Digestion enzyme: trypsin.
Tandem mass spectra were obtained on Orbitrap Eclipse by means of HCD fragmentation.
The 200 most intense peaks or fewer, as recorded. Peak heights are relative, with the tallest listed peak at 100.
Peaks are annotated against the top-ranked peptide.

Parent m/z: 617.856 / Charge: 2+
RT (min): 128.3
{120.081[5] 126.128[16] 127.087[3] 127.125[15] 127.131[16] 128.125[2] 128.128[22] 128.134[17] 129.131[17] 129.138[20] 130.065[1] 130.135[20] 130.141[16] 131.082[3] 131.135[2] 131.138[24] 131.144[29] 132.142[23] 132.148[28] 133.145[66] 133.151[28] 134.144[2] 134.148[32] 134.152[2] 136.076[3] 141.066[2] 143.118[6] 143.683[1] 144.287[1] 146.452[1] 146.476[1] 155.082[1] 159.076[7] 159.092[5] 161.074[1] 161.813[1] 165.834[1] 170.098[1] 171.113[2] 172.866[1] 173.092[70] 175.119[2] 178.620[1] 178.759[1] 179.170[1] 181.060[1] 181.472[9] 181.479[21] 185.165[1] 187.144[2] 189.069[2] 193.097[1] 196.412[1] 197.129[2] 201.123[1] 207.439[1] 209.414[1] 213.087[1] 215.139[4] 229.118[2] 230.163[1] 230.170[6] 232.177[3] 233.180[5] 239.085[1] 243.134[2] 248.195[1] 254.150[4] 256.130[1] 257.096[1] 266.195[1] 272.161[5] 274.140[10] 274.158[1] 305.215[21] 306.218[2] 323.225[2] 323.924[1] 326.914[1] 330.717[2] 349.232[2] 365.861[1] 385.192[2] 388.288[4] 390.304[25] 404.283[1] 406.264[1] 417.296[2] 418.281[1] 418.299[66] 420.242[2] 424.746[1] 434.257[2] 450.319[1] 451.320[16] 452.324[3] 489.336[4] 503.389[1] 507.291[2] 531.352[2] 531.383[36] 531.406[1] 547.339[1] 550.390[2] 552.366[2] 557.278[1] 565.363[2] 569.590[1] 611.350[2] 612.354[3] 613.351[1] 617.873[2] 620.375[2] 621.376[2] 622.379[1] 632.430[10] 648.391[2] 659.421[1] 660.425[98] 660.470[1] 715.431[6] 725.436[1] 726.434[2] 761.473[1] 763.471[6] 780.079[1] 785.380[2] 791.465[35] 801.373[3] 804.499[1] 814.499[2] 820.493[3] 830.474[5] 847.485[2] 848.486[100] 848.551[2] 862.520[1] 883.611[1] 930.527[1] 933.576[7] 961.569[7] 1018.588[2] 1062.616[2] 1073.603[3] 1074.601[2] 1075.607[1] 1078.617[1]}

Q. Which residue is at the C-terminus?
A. The residue is proline (P).

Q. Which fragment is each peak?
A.
y2 173.092
y3 274.140
b1 418.299
b2 531.383
b3 660.425
b4 791.465
b5 848.486
b6 961.569
b7 1062.616
y2-H2O 155.082
y3-H2O 256.130
y6-H2O 557.278
b5-H2O 830.474
a1 390.304
a2 503.389
a3 632.430
a4 763.471
a5 820.493
a6 933.576
internal-TG-CO 131.082
internal-TG-H2O 141.066
internal-GI-CO 143.118
internal-TG 159.076
internal-MG-CO 161.074
internal-GI 171.113
internal-IT-CO 187.144
internal-MG 189.069
internal-IT-H2O 197.129
internal-IT 215.139
internal-LE 243.134
internal-GIT-H2O 254.150
internal-GIT 272.161
intact tag 305.215
reporter 126.128
reporter 127.125
reporter 127.131
reporter 128.125
reporter 128.128
reporter 128.134
reporter 129.131
reporter 129.138
reporter 130.135
reporter 130.141
reporter 131.135
reporter 131.138
reporter 131.144
reporter 132.142
reporter 132.148
reporter 133.145
reporter 133.151
reporter 134.144
reporter 134.148
reporter 134.152
intact tag iso1 306.218

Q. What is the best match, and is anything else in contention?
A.
#1 (tmtpro)-ILEMGITGP [99%]

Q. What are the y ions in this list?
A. y2 and y3.

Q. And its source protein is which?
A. Dihydropyrimidinase-related protein 1 (CRMP1, Q14194, Homo sapiens), residues 212 to 220; number of other genes with the same peptide: 1.